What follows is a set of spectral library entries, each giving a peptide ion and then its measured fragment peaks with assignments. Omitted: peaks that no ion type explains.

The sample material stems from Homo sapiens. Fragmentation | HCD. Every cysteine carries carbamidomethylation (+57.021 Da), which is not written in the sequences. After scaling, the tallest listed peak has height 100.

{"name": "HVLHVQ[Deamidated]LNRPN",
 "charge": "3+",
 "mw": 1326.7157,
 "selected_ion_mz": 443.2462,
 "peakList": [[110.072, 100, "immonium H"], [209.140, 21, "a2"], [230.115, 13, "y2"], [237.134, 32, "b2"], [244.143, 57, "b4++"], [251.150, 15, "LH internal"], [293.675, 13, "b5++"], [332.208, 19, "b3-H2O"], [350.219, 32, "b3"], [358.199, 21, "b6++"], [437.571, 23, "parent-NH3+++"], [437.904, 25, "parent-NH3+++ isotope"], [459.281, 18, "a4"], [487.277, 62, "b4"], [489.759, 9, "y8++"], [500.256, 14, "y4"], [596.319, 12, "y5-NH3"], [613.341, 31, "y5"], [725.355, 36, "y6-NH3"], [742.385, 50, "y6"], [841.454, 17, "y7"]]}
Assignment confidence: 0.98

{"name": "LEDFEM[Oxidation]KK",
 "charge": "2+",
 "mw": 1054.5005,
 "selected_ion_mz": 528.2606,
 "peakList": [[120.082, 7, "immonium F"], [129.103, 14, "y1-H2O"], [147.114, 9, "y1"], [215.140, 100, "a2"], [243.135, 53, "b2"], [245.078, 5, "ED internal"], [275.209, 7, "y2"], [276.139, 7, "M[Oxidation]K internal"], [358.163, 17, "b3"], [358.245, 6, "y3-CH4SO"], [392.148, 6, "EDF internal"], [407.195, 16, "y6++"], [422.245, 14, "y3"], [462.711, 18, "y7-H2O++"], [471.717, 21, "y7++"], [496.261, 26, "parent-CH4SO++"], [551.289, 11, "y4"], [634.361, 13, "y5-CH4SO"], [698.357, 29, "y5"], [749.385, 54, "y6-CH4SO"], [795.370, 7, "y6-H2O"], [796.350, 10, "y6-NH3"], [813.384, 98, "y6"], [878.429, 18, "y7-CH4SO"], [924.420, 6, "y7-H2O"], [942.428, 35, "y7"]]}
Assignment confidence: 0.99

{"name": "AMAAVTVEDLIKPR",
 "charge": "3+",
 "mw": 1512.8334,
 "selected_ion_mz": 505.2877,
 "peakList": [[173.129, 34, "VT-CO internal"], [175.091, 100, "a2"], [175.119, 13, "y1"], [201.124, 29, "VT internal"], [203.086, 69, "b2"], [242.151, 14, "AAV internal"], [272.174, 45, "y2"], [274.123, 50, "b3"], [343.199, 13, "AAVT internal"], [400.268, 41, "y3"], [435.756, 13, "y7++"], [485.292, 30, "y8++"], [513.352, 26, "y4"], [535.816, 56, "y9++"], [585.351, 32, "y10++"], [620.870, 27, "y11++"], [626.440, 33, "y5"], [656.386, 58, "y12++"], [741.463, 51, "y6"], [870.509, 94, "y7"], [969.572, 41, "y8"], [1070.627, 60, "y9"]]}
Assignment confidence: 0.99

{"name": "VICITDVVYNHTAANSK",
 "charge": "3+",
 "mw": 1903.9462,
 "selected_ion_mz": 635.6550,
 "peakList": [[110.072, 44, "immonium H"], [129.102, 82, "y1-H2O"], [130.086, 17, "y1-NH3"], [133.043, 35, "immonium C(cam)"], [136.076, 32, "immonium Y"], [147.113, 26, "y1"], [185.165, 100, "a2"], [213.159, 23, "b2"], [316.151, 15, "TDV internal"], [373.191, 15, "b3"], [375.170, 13, "CIT internal"], [490.197, 14, "CITD internal"], [552.774, 11, "y10++"], [591.311, 16, "y6"], [710.349, 16, "y13++"], [728.373, 15, "y7"], [842.406, 13, "y8"], [1005.474, 26, "y9"], [1104.545, 19, "y10"]]}
Assignment confidence: 0.99